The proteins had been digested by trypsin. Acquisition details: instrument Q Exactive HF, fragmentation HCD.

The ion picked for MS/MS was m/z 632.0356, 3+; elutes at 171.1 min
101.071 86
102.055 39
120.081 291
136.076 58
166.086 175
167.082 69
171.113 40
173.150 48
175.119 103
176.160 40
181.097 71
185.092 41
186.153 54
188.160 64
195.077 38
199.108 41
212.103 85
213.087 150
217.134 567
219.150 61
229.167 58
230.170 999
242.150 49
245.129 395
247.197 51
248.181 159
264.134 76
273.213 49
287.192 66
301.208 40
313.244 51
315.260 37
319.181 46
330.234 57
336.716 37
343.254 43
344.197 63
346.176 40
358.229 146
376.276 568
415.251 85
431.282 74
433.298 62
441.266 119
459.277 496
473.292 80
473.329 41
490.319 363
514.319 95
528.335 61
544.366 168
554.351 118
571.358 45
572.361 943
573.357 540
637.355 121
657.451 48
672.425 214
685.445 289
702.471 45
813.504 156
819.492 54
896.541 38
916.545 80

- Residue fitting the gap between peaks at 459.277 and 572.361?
  The two peaks differ by 113.084; this matches leucine or isoleucine (L/I), residue mass 113.084.

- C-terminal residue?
  K, that is, lysine.

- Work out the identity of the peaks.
  y1+ +K[TMT6plex] at 376.276, y2+ +N at 490.319, y3+ +M[Oxidation] at 637.355, y3++ at 319.181, b1+ +[TMT6plex]-G at 287.192, b2+ +A at 358.229, b3+ +T at 459.277, b4+ +L at 572.361, b5+ +L at 685.445, b6+ +Q at 813.504, y2-NH3+ at 473.292, y3-CH4SO+ at 573.357, y4-CH4SO+ at 672.425, y5-CH4SO+ at 819.492, y6-CH4SO+ at 916.545, b3-H2O+ at 441.266, b4-H2O+ at 554.351, b7-H2O+ at 896.541, a2+ at 330.234, a3+ at 431.282, a4+ at 544.366, a5+ at 657.451, int(TP-CO) at 171.113, int(TP-H2O) at 181.097, int(TP) at 199.108, int(PF-CO) at 217.134, int(LQ) at 242.150, int(PF) at 245.129, int(PFV) at 344.197, int(TPF) at 346.176, immonium Q at 101.071, immonium F at 120.081, whole tag at 230.170

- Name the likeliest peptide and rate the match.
  1. [TMT6plex]-GATLLQTPFVM[Oxidation]NK[TMT6plex] - 99%

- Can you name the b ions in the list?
  b1, b2, b3, b4, b5 and b6.

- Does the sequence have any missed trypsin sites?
  Zero.

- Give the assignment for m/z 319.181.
  At m/z 319.181: y3++, corresponding to the last 3 residues (MNK), charge 2+.

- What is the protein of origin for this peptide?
  serine--tRNA ligase (EMIHUDRAFT_421500, R1CM81), residues 193 to 205 (other genes whose proteins hold it: 2).